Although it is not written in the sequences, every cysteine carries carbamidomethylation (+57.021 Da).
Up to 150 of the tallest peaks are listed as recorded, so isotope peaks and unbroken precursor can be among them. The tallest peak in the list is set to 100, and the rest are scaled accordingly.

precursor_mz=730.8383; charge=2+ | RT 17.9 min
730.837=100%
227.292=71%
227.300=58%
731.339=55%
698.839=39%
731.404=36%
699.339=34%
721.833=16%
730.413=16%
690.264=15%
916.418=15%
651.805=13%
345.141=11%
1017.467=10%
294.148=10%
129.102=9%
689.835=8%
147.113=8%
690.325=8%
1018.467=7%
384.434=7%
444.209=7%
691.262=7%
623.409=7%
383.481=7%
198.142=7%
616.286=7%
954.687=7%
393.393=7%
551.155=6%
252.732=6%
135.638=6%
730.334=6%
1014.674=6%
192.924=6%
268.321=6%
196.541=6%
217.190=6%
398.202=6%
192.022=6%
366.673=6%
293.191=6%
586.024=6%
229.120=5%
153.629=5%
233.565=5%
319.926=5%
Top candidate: GTADVTHDLQEM[Oxidation]K - 99%
PTMs: oxidation on M12
Calculated monoisotopic mass: 1459.6613 Da
Matched intensity: 48%
Bonds covered: 7 of 12
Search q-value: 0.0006
Protein's organism: Homo sapiens
Precursor neutral mass: 1459.662 Da
Order not shown by the fragments: G1-T2, H7-E11
Peak assignments:
m/z 730.837: parent 2+
m/z 731.339: parent 2+ M+1
m/z 698.839: parent-CH4SO 2+
m/z 699.339: parent-CH4SO 2+ M+1
m/z 721.833: parent-H2O 2+
m/z 916.418: y7
m/z 651.805: y11 2+
m/z 345.141: b4
m/z 1017.467: y8
m/z 294.148: y2
m/z 129.102: y1-H2O
m/z 147.113: y1
m/z 1018.467: y8 M+1
m/z 444.209: b5
m/z 616.286: y10 2+

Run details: Sampled organism(s): Homo sapiens. Protease for the digest: trypsin. Instrument and fragmentation method: Orbitrap Exploris 480, HCD.